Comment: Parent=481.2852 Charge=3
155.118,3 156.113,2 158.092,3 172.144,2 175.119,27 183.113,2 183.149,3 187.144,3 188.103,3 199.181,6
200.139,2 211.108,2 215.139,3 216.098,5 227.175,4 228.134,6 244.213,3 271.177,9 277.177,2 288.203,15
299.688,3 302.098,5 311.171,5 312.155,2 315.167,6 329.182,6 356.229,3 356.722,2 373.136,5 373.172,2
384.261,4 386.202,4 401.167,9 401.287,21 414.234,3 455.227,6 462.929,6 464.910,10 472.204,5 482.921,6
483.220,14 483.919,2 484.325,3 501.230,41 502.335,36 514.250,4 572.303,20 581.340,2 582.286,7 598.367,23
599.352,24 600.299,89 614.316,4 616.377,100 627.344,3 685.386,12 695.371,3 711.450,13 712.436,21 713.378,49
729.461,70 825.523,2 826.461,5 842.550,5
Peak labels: 158.092 [y1-NH3], 172.144 [a2], 175.119 [y1], 183.113 [b2-NH3], 187.144 [internal TL-CO], 188.103 [internal NT-CO], 199.181 [internal IL-CO], 200.139 [b2], 215.139 [internal TL], 216.098 [internal NT], 227.175 [internal IL], 228.134 [internal LN], 271.177 [y2-NH3], 288.203 [y2], 299.688 [y5-H2O^2], 302.098 [internal DAD], 311.171 [internal LNT-H2O], 315.167 [b3], 329.182 [internal LNT], 356.229 [y6-H2O^2], 356.722 [y6-NH3^2], 373.136 [internal ADAD], 384.261 [y3-NH3], 386.202 [b4], 401.167 [internal DADV], 401.287 [y3], 483.220 [b5-H2O], 484.325 [y4-H2O], 501.230 [b5], 502.335 [y4], 572.303 [a6], 582.286 [b6-H2O], 598.367 [y5-H2O], 599.352 [y5-NH3], 600.299 [b6], 616.377 [y5], 685.386 [a7], 695.371 [b7-H2O], 711.450 [y6-H2O], 712.436 [y6-NH3], 713.378 [b7], 729.461 [y6], 825.523 [y7-NH3], 826.461 [b8], 842.550 [y7]
Matches:
- KADADVILNTLIR	near certain
PTMs: none
Mass error: +2.6 ppm
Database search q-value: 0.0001
Protein match: Protein transport protein Sec24, putative (EHI_048310, A0A8U0WPL7)
Location: 604-616
Species: Entamoeba histolytica
Measured neutral mass: 1440.834 Da

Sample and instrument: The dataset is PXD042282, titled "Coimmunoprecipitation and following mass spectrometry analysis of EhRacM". Biological source: Entamoeba histolytica HM-1:IMSS. Conditions of this sample: strain: HM-1:IMSS; material: trophozoites; genotype: HA-EhRacM overexpression; treatment: DSP crosslinking; medium: BIS medium; extract: anti-HA co-immunoprecipitation eluate. The protein sample was treated with trypsin for digestion. Note that the instrument was Orbitrap Fusion Lumos.